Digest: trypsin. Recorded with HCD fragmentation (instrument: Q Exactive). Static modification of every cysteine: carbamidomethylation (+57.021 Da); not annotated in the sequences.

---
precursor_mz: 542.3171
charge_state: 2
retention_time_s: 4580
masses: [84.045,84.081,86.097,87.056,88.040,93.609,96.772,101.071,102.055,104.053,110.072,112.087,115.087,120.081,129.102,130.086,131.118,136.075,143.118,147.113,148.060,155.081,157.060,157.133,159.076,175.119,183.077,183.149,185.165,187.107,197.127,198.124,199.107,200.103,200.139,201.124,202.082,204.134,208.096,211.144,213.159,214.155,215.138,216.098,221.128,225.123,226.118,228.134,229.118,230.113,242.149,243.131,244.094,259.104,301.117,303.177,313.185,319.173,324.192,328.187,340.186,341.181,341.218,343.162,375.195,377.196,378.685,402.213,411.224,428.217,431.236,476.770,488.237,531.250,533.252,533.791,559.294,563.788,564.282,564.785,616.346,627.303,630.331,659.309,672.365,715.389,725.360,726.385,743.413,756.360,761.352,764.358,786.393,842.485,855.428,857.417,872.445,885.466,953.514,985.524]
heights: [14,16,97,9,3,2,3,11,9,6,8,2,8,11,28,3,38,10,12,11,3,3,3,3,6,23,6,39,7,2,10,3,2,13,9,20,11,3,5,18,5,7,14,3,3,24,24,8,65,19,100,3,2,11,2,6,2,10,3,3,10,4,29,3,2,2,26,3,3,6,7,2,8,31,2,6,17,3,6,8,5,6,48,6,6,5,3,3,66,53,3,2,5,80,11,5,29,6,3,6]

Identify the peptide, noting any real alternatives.
LQVIAQQQR
Reliability: almost certain, 99%
Next best: none

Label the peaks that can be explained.
242.149 -> b2, 86.097 -> imm L/I, 842.485 -> y7, 743.413 -> y6, 630.331 -> y5, 341.218 -> b3, 225.123 -> b2-NH3, 175.119 -> y1, 559.294 -> y4, 84.045 -> imm Q-NH3, 101.071 -> imm Q, 214.155 -> a2, 431.236 -> y3, 303.177 -> y2, 953.514 -> y8-NH3, 324.192 -> b3-NH3, 726.385 -> y6-NH3, 112.087 -> imm R-NH3, 313.185 -> internal-IAQ

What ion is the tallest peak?
The identity of the m/z 242.149 peak is b2: the first 2 residues (LQ), charge 1+.

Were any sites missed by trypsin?
None.

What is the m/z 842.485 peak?
The ion at m/z 842.485 is y7, corresponding to the last 7 residues (VIAQQQR), charge 1+.

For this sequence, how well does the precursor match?
We calculate m/z 542.3171, so the error is 0.0 ppm.